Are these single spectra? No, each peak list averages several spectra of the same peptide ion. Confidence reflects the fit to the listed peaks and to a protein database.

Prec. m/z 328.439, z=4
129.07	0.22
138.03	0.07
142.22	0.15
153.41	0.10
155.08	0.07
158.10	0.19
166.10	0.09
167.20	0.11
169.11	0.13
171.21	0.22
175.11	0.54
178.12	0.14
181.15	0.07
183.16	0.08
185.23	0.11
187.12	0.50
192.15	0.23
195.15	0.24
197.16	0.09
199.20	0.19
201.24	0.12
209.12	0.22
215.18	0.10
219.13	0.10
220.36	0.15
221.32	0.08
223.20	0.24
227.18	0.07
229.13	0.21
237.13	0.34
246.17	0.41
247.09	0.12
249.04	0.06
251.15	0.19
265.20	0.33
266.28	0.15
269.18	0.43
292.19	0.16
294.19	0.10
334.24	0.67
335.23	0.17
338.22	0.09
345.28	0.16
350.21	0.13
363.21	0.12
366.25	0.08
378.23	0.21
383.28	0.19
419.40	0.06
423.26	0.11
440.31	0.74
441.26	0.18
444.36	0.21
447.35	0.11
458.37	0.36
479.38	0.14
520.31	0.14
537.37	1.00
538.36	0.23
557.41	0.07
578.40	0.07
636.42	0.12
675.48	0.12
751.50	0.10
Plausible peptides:
1) PVHIIDVPGHAR (0.99)
Calculated mass: 1309.7255 Da | Backbone bonds with an ion: 10 of 11 | Stretches of unproven order: P1-V2
Assignments:
129.07	0.22 <unknown>
138.03	0.07 <unknown>
142.22	0.15 <unknown>
153.41	0.10 <unknown>
155.08	0.07 <unknown>
158.10	0.19 <y1-NH3>
166.10	0.09 <unknown>
167.20	0.11 <unknown>
169.11	0.13 <unknown>
171.21	0.22 <unknown>
175.11	0.54 <y1>
178.12	0.14 <unknown>
181.15	0.07 <unknown>
183.16	0.08 <unknown>
185.23	0.11 <unknown>
187.12	0.50 <unknown>
192.15	0.23 <y3(2+)>
195.15	0.24 <unknown>
197.16	0.09 <b2>
199.20	0.19 <unknown>
201.24	0.12 <unknown>
209.12	0.22 <unknown>
215.18	0.10 <unknown>
219.13	0.10 <unknown>
220.36	0.15 <unknown>
221.32	0.08 <unknown>
223.20	0.24 <unknown>
227.18	0.07 <unknown>
229.13	0.21 <unknown>
237.13	0.34 <unknown>
246.17	0.41 <y2>
247.09	0.12 <unknown>
249.04	0.06 <unknown>
251.15	0.19 <unknown>
265.20	0.33 <unknown>
266.28	0.15 <unknown>
269.18	0.43 <y5(2+)>
292.19	0.16 <unknown>
294.19	0.10 <unknown>
334.24	0.67 <b3>
335.23	0.17 <unknown>
338.22	0.09 <b6(2+)>
345.28	0.16 <unknown>
350.21	0.13 <unknown>
363.21	0.12 <unknown>
366.25	0.08 <y3-NH3>
378.23	0.21 <unknown>
383.28	0.19 <y3>
419.40	0.06 <a4>
423.26	0.11 <y4-NH3>
440.31	0.74 <y4>
441.26	0.18 <y4 13C>
444.36	0.21 <unknown>
447.35	0.11 <b4>
458.37	0.36 <unknown>
479.38	0.14 <unknown>
520.31	0.14 <y5-NH3>
537.37	1.00 <y5>
538.36	0.23 <y5 13C>
557.41	0.07 <unknown>
578.40	0.07 <unknown>
636.42	0.12 <y6>
675.48	0.12 <b6>
751.50	0.10 <y7>

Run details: The biological material was derived from Zea mays. Fragmented by HCD. Fragment tolerance: 0.5 m/z.